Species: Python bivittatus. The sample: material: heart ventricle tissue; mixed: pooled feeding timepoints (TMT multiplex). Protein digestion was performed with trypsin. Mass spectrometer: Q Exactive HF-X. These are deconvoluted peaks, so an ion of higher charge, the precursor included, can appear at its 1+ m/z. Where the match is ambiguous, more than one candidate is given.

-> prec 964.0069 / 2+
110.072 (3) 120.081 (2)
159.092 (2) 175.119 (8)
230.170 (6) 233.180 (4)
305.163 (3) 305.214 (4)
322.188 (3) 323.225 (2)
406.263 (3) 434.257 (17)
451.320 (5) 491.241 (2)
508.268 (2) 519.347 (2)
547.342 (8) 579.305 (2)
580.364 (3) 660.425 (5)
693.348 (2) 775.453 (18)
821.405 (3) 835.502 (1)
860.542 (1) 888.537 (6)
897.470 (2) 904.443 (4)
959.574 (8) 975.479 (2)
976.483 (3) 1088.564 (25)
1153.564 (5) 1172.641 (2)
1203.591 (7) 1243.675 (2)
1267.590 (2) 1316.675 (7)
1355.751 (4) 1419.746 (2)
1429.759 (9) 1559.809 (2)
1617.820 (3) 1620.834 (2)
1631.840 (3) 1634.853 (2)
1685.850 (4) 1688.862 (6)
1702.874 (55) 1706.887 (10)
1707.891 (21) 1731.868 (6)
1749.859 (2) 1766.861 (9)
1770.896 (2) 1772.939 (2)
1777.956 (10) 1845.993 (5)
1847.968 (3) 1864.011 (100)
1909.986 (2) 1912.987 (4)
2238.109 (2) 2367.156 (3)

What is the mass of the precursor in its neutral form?
The calculation (m/z − 1.00728) × 2 returns 1925.999 Da.

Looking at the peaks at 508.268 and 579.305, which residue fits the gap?
The match is alanine (A): gap 71.037, residue mass 71.037.

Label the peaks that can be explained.
* 175.119 = y1 +R
* 322.188 = y2 +F
* 508.268 = y3 +W
* 579.305 = y4 +A
* 693.348 = y5 +N
* 821.405 = y6 +Q
* 1267.590 = y10
* 434.257 = b1 +(tmtpro)-E
* 547.342 = b2 +L
* 660.425 = b3 +L
* 775.453 = b4 +D
* 888.537 = b5 +L
* 959.574 = b6 +A
* 1419.746 = b10
* 305.163 = y2-NH3
* 491.241 = y3-NH3
* 904.443 = y7-CH4SO
* 975.479 = y8-CH4SO
* 1088.564 = y9-CH4SO
* 1203.591 = y10-CH4SO
* 1316.675 = y11-CH4SO
* 1429.759 = y12-CH4SO
* 1355.751 = b10-CH4SO
* 406.263 = a1
* 519.347 = a2
* 860.542 = a5
* 120.081 = immonium F
* 159.092 = immonium W
* 305.214 = cleaved tag

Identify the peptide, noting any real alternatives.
{"(tmtpro)-ELLDLAM(ox)QNAWFR": "confident"}

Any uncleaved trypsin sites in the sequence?
None were missed.

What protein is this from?
ATP-dependent RNA helicase DDX42 (DDX42, A0A9F2R228), residues 626 to 638.